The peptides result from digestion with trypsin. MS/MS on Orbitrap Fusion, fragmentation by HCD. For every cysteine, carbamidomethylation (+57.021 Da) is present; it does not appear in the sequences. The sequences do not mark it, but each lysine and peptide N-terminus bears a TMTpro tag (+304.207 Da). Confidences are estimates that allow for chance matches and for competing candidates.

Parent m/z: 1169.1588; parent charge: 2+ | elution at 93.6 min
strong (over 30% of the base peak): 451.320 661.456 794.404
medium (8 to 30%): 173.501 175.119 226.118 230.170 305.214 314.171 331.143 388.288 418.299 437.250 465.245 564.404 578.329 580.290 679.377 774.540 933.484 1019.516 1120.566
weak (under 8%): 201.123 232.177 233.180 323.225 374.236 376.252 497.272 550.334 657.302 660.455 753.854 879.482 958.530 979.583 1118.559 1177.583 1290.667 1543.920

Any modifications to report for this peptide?
No reportable modification.

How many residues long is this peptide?
15 residues in total.

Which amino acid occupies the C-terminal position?
Lysine [K].

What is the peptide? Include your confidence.
CITDPQTGLCLLPLK, very strong

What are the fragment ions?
{"226.118": "internal-PQ", "305.214": "intact tag", "331.143": "internal-GLC", "437.250": "a1", "451.320": "y1", "465.245": "b1", "497.272": "internal-PQTGL", "550.334": "a2", "564.404": "y2", "578.329": "b2", "657.302": "internal-PQTGLC", "661.456": "y3", "679.377": "b3", "774.540": "y4", "794.404": "b4", "1019.516": "b6", "1120.566": "b7", "1177.583": "b8", "1290.667": "b9", "1543.920": "y11"}

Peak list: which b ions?
b1, b2, b3, b4, b6, b7, b8 and b9.